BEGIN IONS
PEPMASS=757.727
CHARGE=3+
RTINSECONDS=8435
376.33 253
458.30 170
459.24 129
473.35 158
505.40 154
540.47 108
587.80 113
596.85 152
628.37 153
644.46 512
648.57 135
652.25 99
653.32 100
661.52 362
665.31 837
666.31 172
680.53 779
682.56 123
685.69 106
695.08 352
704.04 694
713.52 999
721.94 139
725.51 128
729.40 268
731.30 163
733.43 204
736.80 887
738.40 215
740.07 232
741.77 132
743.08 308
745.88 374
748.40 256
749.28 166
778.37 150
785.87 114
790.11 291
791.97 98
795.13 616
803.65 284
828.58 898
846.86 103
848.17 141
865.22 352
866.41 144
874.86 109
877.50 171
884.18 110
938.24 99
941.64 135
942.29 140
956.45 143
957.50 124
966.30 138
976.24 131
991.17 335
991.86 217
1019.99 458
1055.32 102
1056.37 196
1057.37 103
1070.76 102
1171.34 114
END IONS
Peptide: (+229.16)-NLFEDQN(+0.98)TLTSIC(+57.02)EK(+229.16), leaning; alternatively (+229.16)-NLFEDQ(+0.98)NTLTSIC(+57.02)EK(+229.16), doubtful; alternatively (+229.16)-N(+0.98)LFEDQNTLTSIC(+57.02)EK(+229.16), doubtful
The fragments leave the site open.
Neutral mass: 2270.159 Da
Fragment ions (top candidate): y1 376.33, y2 505.40, y7++ 540.47, b8++ 596.85, b9-H2O++ 644.46, y9++ 648.57, b9++ 653.32, y3 665.31, y3 M+1 666.31, b10-H2O++ 695.08, b10++ 704.04, b4 733.43, y4 778.37, b12-H2O++ 795.13, y5 865.22, y5 M+1 866.41, b13++ 884.18

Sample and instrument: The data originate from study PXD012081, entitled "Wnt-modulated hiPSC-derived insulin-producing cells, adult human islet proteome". The biological material was derived from Homo sapiens. Recorded for this sample: run type: fraction series; material: hiPSC-derived pancreatic endocrine cells and adult pancreatic islets (mixed in TMT pool); extract: basic pH reversed-phase peptide fraction. Digestion: trypsin. Fragmentation: CID; instrument: Orbitrap Fusion. MS2 resolution: low (0.5 m/z tolerance).